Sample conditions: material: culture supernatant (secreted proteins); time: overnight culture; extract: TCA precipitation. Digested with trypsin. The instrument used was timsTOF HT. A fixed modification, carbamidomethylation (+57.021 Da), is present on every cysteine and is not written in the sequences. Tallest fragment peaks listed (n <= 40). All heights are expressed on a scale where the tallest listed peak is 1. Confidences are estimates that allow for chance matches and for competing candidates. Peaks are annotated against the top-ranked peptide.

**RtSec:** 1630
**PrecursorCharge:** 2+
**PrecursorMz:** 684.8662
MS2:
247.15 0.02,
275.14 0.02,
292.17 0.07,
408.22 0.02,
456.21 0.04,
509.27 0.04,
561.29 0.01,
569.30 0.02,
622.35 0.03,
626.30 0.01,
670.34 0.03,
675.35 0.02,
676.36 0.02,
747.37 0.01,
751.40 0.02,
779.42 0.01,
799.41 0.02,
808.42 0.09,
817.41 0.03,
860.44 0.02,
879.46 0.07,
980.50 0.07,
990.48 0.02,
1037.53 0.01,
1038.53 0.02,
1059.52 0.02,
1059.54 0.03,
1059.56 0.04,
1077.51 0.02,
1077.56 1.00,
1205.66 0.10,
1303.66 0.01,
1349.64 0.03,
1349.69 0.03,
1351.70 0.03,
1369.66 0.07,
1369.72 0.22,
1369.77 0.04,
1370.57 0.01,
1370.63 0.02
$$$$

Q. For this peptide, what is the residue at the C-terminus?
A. Lysine, written K.

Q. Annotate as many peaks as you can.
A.
- 408.22: y3
- 509.27: y4
- 622.35: y5
- 751.40: y6
- 808.42: y7
- 879.46: y8
- 980.50: y9
- 1077.56: y10
- 1205.66: y11
- 292.17: b2
- 747.37: b7
- 1059.54: y10-H2O
- 275.14: b2-NH3
- 456.21: internal PTAGE

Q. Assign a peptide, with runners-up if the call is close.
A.
1. YKPTAGEITFNK, near certain, 99%

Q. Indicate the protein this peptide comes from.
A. Type VI secretion system needle protein Hcp (D1631_07655, A0A3M7TE71), residues 67 to 78.

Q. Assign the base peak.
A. It is y10 at m/z 1077.56: the last 10 residues (PTAGEITFNK), charge 1+.

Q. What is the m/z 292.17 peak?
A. Peak at m/z 292.17, assigned b2: the first 2 residues (YK), charge 1+.